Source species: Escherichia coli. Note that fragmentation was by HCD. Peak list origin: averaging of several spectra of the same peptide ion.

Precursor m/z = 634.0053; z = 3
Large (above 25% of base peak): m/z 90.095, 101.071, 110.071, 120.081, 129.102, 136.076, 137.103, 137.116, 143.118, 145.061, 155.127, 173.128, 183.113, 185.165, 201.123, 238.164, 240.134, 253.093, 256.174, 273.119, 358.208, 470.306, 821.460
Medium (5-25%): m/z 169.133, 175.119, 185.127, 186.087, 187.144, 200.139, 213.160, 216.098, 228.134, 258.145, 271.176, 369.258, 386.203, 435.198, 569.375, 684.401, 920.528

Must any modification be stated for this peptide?
Reportable modification: yes; a heavy SILAC label on K18.

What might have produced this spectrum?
{"ISGAGIQESHVHDVTITK(+8.01)": "99%"}

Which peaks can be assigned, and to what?
y1	155.127
y2	256.174
y3	369.258
y4	470.306
y5	569.375
y6	684.401
y7	821.460
y8	920.528
b2	201.123
b3	258.145
b5	386.203
y1-H2O	137.116
y2-H2O	238.164
b2-H2O	183.113
b3-H2O	240.134
a2	173.128
a5	358.208
int. SG	145.061
int. GAG	186.087
int. SGA	216.098
int. HD	253.093
int. SGAG	273.119
Q immonium	101.071
H immonium	110.071

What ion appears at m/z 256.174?
The peak at m/z 256.174 comes from y2, that is, the last 2 residues (TK), charge 1+.